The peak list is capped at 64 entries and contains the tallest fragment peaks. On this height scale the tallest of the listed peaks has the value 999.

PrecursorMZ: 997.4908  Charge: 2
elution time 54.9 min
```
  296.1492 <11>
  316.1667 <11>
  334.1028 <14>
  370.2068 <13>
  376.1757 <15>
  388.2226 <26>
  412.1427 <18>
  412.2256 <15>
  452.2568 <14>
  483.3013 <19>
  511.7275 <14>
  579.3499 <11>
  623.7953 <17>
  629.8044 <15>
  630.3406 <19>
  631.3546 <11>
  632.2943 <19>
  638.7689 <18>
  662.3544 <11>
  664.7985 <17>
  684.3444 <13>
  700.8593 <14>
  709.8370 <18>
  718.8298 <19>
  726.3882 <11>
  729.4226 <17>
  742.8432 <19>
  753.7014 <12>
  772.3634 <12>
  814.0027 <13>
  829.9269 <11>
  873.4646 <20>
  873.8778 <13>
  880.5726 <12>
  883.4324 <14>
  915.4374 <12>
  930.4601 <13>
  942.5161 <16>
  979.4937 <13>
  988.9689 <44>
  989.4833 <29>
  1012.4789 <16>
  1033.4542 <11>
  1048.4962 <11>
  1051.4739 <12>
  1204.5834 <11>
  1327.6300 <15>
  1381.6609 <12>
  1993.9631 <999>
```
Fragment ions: 662.35 [y5], 632.29 [y10^2], 388.22 [b4], 630.34 [b6], 1204.58 [b11], 316.17 [y2-NH3], 623.80 [y10-NH3^2], 370.21 [b4-H2O], 483.30 [b5-H2O], 930.46 [b9-NH3], 772.36 [b14-NH3^2], 915.44 [b16-H2O^2], 988.97 [precursor-NH3^2]
Proposed peptides: {"KASTLETTDQEQIDTWK": "90%"}
Calculated mass: 1992.9640 Da; Intensity explained: 13%; Bonds covered: 5 of 16; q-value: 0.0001; Precursor neutral mass: 1992.967 Da; Stretches of unproven order: K1-T4, L5-E6, T8-E11, I13-K17

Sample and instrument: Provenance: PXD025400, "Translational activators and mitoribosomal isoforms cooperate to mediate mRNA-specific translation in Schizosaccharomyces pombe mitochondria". Organism(s): Schizosaccharomyces pombe 927. Sample details: material: mitochondria; extract: anti-cMyc immunoprecipitate. Digestion was done with trypsin. The spectra were recorded on timsTOF Pro.